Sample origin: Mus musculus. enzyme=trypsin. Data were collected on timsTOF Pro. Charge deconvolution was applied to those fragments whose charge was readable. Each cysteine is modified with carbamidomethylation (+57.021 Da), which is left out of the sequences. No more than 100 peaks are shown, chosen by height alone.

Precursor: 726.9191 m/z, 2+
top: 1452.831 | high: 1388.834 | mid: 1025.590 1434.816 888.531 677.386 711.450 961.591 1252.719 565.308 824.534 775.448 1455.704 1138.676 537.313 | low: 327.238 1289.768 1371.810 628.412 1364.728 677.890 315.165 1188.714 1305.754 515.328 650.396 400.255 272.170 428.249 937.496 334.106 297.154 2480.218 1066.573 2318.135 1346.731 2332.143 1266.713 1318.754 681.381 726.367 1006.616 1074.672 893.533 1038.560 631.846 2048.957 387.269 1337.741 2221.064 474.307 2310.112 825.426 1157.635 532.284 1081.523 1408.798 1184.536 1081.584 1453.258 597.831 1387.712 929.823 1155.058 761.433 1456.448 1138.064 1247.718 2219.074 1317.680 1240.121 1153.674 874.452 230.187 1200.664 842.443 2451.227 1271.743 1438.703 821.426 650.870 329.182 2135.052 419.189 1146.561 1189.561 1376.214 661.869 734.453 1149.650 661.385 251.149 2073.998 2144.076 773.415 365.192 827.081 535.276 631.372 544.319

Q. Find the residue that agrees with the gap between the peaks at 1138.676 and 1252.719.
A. Gap of 114.043 observed, consistent with residue mass 114.043 for asparagine (N).

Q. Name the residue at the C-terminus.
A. R (arginine).

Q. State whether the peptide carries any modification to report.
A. Yes, as follows: oxidation on M7.

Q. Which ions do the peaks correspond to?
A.
y3	387.269
y4	515.328
y5	628.412
y6	775.448
y7	888.531
y8	1025.590
y9	1138.676
y10	1252.719
y11 2+	677.386
b3	315.165
b4	428.249
b5	565.308
b7	825.426
b9	1066.573
y6-CH4SO	711.450
y7-CH4SO	824.534
y8-CH4SO	961.591
y9-CH4SO	1074.672
y10-CH4SO	1188.714
y11-CH4SO	1289.768
b3-H2O	297.154
b7-CH4SO	761.433
a4	400.255
a5	537.313
prec	1452.831
internal-TNL	329.182
internal-NLH	365.192
y11 2+ M+1	677.890

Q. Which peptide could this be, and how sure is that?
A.
#1 VTNLHLM(+15.99)LQLVR, probability 0.99

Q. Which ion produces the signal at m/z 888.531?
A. Peak m/z 888.531 -> y7: the last 7 residues (LMLQLVR), charge 1+.